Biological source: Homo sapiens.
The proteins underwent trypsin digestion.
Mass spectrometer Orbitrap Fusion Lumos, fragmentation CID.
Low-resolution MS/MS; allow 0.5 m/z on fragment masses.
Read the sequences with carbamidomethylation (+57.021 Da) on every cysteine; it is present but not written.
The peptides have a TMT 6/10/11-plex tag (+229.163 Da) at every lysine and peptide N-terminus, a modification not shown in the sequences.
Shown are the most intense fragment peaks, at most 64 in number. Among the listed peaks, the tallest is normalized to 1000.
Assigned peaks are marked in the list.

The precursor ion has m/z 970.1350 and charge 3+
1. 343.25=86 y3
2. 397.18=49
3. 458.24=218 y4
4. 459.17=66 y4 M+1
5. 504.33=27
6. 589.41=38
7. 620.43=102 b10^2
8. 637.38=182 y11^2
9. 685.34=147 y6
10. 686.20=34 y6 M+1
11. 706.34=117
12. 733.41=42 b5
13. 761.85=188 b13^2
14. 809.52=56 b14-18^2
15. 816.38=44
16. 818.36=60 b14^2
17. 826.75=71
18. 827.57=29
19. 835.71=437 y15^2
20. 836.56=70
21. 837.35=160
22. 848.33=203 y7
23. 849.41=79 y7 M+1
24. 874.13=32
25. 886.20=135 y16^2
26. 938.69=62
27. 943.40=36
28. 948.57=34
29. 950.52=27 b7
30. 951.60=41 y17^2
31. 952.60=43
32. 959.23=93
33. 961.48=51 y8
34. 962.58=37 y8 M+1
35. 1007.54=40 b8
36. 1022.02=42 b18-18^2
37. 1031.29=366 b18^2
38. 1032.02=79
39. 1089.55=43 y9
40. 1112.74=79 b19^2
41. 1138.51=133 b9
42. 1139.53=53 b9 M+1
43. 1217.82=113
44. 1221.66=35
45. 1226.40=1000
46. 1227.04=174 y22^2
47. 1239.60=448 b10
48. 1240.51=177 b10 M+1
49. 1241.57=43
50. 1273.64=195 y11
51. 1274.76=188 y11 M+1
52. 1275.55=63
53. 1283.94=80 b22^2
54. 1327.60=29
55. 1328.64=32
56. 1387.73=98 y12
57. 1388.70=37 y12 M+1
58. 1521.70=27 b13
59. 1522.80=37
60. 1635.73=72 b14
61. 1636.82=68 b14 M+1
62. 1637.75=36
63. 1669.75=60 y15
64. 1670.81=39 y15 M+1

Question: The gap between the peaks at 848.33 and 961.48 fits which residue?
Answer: The spacing of 113.15 matches leucine or isoleucine (L/I), whose residue mass is 113.08.

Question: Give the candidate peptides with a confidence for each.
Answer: {"GAVFEGCGMTPNANPSQIYNIDPAR": 0.99}

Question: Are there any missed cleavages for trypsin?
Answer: Zero missed sites.